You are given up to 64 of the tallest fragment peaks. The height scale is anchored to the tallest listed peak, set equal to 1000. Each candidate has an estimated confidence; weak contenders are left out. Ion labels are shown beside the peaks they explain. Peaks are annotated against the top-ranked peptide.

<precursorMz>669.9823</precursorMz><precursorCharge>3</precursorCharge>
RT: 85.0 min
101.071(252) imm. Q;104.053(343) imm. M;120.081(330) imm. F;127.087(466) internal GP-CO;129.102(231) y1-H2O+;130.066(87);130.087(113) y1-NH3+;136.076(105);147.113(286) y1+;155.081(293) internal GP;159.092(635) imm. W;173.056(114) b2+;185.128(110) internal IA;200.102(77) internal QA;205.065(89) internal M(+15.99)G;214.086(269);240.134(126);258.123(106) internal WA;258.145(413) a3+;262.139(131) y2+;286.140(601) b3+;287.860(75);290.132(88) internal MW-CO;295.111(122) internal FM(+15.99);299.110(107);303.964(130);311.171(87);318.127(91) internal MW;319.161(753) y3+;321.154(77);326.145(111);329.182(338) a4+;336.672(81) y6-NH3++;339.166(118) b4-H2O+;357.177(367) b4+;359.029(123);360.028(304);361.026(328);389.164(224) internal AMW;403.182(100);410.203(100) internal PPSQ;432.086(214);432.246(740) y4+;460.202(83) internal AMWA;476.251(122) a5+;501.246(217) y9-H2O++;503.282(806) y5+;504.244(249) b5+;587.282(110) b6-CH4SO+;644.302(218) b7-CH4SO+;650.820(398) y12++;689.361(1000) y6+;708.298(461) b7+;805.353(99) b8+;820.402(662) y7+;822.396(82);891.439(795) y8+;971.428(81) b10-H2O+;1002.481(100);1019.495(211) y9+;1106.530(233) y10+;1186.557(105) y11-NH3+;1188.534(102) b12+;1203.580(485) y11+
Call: N(+0.98)GIAFM(+15.99)GPPSQAMWALGDK
Confidence in the match: 0.95
Lower-ranked matches: none found
Mods: deamidation on N1 and oxidation on M6 | Monoisotopic mass: 2006.9230 Da | Explained intensity: 85% | Bond coverage: 16 of 18 | Organism: Mus musculus | Neutral mass: 2006.925 Da

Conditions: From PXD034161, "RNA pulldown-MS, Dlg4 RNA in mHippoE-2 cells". Species sampled: Mus musculus. Conditions of this sample: strain: mHippoE-2; material: hippocampal cell line lysate; extract: RNA pulldown, streptavidin-agarose, biotin elution. Protein digestion was performed with trypsin. Instrument = Q Exactive HF.